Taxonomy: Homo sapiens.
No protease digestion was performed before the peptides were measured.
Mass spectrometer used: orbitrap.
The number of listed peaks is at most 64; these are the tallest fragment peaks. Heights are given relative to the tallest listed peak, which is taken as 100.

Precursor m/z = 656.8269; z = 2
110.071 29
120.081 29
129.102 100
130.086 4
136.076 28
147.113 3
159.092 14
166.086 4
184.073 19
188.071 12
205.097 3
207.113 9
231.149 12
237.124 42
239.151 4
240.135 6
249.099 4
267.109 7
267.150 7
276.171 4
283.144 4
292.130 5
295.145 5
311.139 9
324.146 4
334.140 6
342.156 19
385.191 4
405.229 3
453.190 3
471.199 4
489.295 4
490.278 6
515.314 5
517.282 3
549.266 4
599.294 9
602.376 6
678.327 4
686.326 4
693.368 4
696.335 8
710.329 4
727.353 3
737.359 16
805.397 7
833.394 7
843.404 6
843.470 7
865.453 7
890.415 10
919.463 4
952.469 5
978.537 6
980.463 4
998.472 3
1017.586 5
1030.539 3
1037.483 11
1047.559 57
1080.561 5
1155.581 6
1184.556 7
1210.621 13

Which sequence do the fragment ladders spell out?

Since the precursor at m/z 656.8269 has charge 2+, its neutral mass is 1311.639 Da.

y ladder (C-terminus first), start = water + proton (19.018):
y1 205.097: +186.079 = W
y2 342.156: +137.059 = H
y3 471.199: +129.043 = E
y4 599.294: +128.095 = K
y5 727.353: +128.059 = Q
y6 890.415: +163.062 = Y
y7 1037.483: +147.068 = F
y8 1184.556: +147.073 = F
The whole peptide (MH+) lies 128.09 above the last y ion, matching K

The match is the peptide KFFYQKEHW. Its calculated mass is 1311.640 Da.

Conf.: almost certain
Assignments:
205.097: y1
342.156: y2
471.199: y3
599.294: y4
727.353: y5
890.415: y6
1037.483: y7
1184.556: y8
276.171: b2
324.146: y2-18
453.190: y3-18
710.329: y5-17
405.229: b3-18
549.266: int. YQKE
110.071: immonium H
120.081: immonium F
136.076: immonium Y
159.092: immonium W